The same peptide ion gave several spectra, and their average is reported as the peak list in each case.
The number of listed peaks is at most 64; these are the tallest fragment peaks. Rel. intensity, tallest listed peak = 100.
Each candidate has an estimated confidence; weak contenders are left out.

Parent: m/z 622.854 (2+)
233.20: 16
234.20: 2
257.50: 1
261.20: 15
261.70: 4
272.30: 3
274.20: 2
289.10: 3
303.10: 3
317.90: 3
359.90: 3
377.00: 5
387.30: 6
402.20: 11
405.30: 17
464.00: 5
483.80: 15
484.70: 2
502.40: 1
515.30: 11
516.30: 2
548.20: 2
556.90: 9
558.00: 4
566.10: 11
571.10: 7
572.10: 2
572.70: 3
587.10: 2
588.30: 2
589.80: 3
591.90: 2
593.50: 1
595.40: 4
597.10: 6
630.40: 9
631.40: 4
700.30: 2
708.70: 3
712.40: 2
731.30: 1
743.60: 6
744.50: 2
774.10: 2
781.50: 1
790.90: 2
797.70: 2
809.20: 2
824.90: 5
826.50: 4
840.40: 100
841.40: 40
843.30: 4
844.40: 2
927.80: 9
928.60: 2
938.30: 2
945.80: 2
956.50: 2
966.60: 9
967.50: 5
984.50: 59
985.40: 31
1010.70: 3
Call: LFGSPIDILNR
Match probability: 99%
Modified residues: none
Explained intensity: 75%
From protein: Galactofuranose transporter permease protein YtfT (ytfT, P39328)
Residues: 52-62
Species: Escherichia coli
Order taken from the database: L1-F2, N10-R11
Peak identities:
- y2, 289.10
- y3, 402.20
- y4, 515.30
- y5, 630.40
- y6, 743.60
- y7, 840.40
- y8, 927.80
- y9, 984.50
- b2, 261.20
- b4, 405.30
- b8, 843.30
- b9, 956.50
- y2-NH3, 272.30
- y9-H2O, 966.60
- y9-H2O 2+, 483.80
- b4-H2O, 387.30
- a2, 233.20
- y4 iso1, 516.30
- y5 iso1, 631.40
- y6 iso1, 744.50
- y7 iso1, 841.40
- b8 iso1, 844.40
- y9 iso1, 985.40

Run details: Organism: Escherichia coli. MS/MS fragmentation: CID. Fragment tolerance: 0.5 m/z.